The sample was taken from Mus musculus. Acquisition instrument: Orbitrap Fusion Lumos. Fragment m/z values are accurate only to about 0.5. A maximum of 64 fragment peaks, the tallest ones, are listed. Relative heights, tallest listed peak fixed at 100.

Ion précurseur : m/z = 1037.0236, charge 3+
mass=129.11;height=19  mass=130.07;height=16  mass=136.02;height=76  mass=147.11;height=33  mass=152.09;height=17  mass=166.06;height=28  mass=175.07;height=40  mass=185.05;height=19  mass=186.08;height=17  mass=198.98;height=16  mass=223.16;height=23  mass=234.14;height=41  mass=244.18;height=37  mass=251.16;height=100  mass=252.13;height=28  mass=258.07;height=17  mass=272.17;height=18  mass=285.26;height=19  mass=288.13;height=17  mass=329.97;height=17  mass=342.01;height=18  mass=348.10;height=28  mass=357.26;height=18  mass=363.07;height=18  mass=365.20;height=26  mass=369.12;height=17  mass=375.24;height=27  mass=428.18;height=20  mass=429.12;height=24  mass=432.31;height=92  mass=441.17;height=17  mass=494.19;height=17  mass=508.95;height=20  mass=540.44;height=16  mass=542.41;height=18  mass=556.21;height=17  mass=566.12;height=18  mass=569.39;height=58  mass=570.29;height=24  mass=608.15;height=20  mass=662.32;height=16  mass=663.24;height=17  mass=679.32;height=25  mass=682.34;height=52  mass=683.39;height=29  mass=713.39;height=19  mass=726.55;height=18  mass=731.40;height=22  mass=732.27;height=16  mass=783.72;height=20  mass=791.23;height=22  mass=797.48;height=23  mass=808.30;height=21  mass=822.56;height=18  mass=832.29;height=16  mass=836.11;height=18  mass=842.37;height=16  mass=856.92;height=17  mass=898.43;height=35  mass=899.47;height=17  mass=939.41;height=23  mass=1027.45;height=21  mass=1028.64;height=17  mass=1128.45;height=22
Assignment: LHNENAEMDSDS[Phospho]S[Phospho]S[Phospho]S[Phospho]GTETDLHGSLR
Confidence in the match: 0.15
Runners-up: LHNENAEMDS[Phospho]DSS[Phospho]S[Phospho]S[Phospho]GTETDLHGSLR [0.15]; LHNENAEMDS[Phospho]DS[Phospho]S[Phospho]S[Phospho]SGTETDLHGSLR [0.10]; LHNENAEMDS[Phospho]DS[Phospho]SS[Phospho]S[Phospho]GTETDLHGSLR [0.10]
Precursor neutral mass: 3108.049 Da
Peak annotations under the best match:
* 175.07 = y1
* 223.16 = a2
* 251.16 = b2
* 285.26 = y5^2
* 288.13 = y2
* 357.26 = y3-H2O
* 365.20 = b3
* 375.24 = y3
* 432.31 = y4
* 494.19 = b4
* 569.39 = y5
* 570.29 = y5 13C
* 662.32 = b6-NH3
* 663.24 = b12-H3PO4^2
* 679.32 = b6
* 682.34 = y6
* 683.39 = y6 13C
* 797.48 = y7
* 808.30 = b7
* 898.43 = y8
* 899.47 = y8 13C
* 939.41 = b8
* 1027.45 = y9
* 1028.64 = y9 13C
* 1128.45 = y10